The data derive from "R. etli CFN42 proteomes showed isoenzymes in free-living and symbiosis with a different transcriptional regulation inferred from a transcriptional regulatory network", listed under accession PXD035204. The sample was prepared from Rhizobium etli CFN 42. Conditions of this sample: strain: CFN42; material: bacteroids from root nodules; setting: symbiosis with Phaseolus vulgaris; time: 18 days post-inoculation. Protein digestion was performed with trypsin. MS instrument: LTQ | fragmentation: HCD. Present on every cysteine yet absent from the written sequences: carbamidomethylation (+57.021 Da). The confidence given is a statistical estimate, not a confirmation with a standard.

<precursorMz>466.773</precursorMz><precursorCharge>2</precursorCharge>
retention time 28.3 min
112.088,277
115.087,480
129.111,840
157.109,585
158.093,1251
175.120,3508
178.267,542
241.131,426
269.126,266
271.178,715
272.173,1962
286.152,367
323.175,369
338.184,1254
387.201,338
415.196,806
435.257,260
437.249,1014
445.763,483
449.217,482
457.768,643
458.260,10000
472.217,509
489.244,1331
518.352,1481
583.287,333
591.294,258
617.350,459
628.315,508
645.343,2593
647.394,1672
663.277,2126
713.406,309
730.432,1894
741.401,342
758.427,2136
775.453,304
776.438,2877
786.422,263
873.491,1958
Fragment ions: 112.088 -> immonium R-NH3; 157.109 -> y(1)-H2O; 158.093 -> y(1)-NH3; 175.120 -> y(1); 269.126 -> b(2)-NH3; 286.152 -> b(2); 338.184 -> y(2); 437.249 -> y(3); 457.768 -> parent-H2O²⁺; 458.260 -> parent-NH3²⁺; 647.394 -> y(5); 730.432 -> a(6); 741.401 -> b(6)-NH3; 758.427 -> b(6); 776.438 -> y(6)
Rank 1: RQ(deam)PLVYR
ID confidence: confident
Chemical formula: C42H69N13O11
Monoisotopic mass: 931.5240 Da
Organism: Rhizobium etli
Measured neutral mass: 931.531 Da